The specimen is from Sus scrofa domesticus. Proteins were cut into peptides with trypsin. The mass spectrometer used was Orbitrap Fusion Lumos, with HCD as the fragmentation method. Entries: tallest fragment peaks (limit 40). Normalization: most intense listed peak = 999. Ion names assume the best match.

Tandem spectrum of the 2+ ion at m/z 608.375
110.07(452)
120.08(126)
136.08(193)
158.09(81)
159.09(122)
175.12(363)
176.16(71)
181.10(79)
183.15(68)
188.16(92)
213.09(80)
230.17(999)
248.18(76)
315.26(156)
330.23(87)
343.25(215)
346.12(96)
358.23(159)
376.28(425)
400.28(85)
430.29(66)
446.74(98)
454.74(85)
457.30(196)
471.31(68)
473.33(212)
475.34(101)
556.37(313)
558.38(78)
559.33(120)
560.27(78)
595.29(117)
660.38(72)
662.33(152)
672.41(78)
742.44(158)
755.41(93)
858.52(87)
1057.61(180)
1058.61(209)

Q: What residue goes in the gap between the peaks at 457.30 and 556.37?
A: The observed gap, 99.07, agrees with the residue mass of valine (V), 99.07.

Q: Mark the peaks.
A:
| m/z | ion |
|---|---|
| 158.09 | y1-NH3 |
| 159.09 | imm. W |
| 175.12 | y1 |
| 230.17 | whole tag |
| 330.23 | a1 |
| 358.23 | b1 |
| 457.30 | b2 |
| 556.37 | b3 |
| 660.38 | y5 |
| 742.44 | b4 |
| 858.52 | y7 |

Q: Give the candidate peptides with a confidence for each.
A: (tmt)-QVVWVSLR
Confidence: firm, 98%

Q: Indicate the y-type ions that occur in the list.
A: y1, y5 and y7.

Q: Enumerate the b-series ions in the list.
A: b1, b2, b3 and b4.